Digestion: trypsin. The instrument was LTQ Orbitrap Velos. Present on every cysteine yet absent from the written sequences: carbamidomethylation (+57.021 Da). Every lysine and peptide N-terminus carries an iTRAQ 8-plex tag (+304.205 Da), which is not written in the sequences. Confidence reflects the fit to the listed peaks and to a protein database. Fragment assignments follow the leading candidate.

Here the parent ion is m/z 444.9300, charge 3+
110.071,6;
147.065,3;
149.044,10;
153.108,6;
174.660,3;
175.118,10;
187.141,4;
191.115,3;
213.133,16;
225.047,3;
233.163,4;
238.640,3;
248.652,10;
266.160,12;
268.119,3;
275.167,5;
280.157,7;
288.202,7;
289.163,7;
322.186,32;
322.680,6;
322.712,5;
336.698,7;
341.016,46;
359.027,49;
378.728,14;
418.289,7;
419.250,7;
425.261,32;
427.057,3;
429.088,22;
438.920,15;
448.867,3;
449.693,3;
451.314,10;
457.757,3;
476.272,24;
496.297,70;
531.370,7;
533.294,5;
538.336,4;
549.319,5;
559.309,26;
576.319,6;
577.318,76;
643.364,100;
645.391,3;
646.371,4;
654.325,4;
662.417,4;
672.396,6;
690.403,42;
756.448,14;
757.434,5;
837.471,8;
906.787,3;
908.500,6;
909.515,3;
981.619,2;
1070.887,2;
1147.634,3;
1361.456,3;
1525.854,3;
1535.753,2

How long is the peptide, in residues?
10 residues.

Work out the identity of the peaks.
- 175.118: y1 +R
- 288.202: y2 +L
- 425.261: y3 +H
- 213.133: y3++
- 496.297: y4 +A
- 248.652: y4++
- 643.364: y5 +F
- 322.186: y5++
- 756.448: y6 +L
- 378.728: y6++
- 457.757: y8++ +GT
- 419.250: b2 +GG
- 476.272: b3 +G
- 577.318: b4 +T
- 690.403: b5 +L
- 837.471: b6 +F
- 908.500: b7 +A
- 559.309: b4-H2O
- 672.396: b5-H2O
- 438.920: precursor-H2O+++
- 110.071: H immonium

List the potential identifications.
GGGTLFAHLR
Estimated probability: 99%
Not ruled out: nothing close

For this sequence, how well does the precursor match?
theoretical_mz=444.9278; error=+4.9 ppm.

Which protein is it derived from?
C2 domain-containing protein (PTTT1_LOCUS27085, A0A8J9X5P0), residues 74 to 83.

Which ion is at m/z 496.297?
m/z 496.297 is labelled y4, which refers to the last 4 residues (AHLR), charge 1+.

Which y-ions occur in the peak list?
y1, y2, y3, y4, y5, y6 and y8.